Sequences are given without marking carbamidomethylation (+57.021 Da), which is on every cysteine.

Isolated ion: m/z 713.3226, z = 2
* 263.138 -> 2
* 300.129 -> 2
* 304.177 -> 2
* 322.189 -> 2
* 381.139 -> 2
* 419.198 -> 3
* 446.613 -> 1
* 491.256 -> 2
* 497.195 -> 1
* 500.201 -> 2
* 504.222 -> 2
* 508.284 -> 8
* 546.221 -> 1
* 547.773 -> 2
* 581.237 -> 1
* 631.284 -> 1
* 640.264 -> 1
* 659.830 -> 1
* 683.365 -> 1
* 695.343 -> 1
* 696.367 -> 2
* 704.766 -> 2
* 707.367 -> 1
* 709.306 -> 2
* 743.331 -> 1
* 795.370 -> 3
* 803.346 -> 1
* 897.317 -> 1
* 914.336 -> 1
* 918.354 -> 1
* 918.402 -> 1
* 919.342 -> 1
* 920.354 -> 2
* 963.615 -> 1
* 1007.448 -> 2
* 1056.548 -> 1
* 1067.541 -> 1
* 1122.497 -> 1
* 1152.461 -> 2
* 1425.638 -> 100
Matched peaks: {"b(2)": 304.18, "b(3)": 419.20, "y(4)-NH3": 491.26, "y(9)^2": 504.22, "y(4)": 508.28, "b(5)": 631.28, "y(7)": 795.37, "b(7)": 803.35, "b(8)": 918.35, "y(9)": 1007.45, "b(10)": 1152.46, "prec": 1425.64}
Putative IDs:
#1 FRDPDGDDYAVR: 99%
Chemical formula: C61H88N18O22 | Mass error: -1.0 ppm | Intensity explained: 76% | Species: Caulobacter vibrioides | Neutral mass: 1424.631 Da | Order taken from the database: F1-R2, P4-D5, G6-D7, Y9-A10, V11-R12

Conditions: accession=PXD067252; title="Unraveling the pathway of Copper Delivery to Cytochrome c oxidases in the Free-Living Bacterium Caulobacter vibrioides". Material from Caulobacter vibrioides NA1000 was analysed. Sample details: strain: NA1000; material: whole cells. Peptides were generated by digestion with trypsin. Instrument | timsTOF Pro.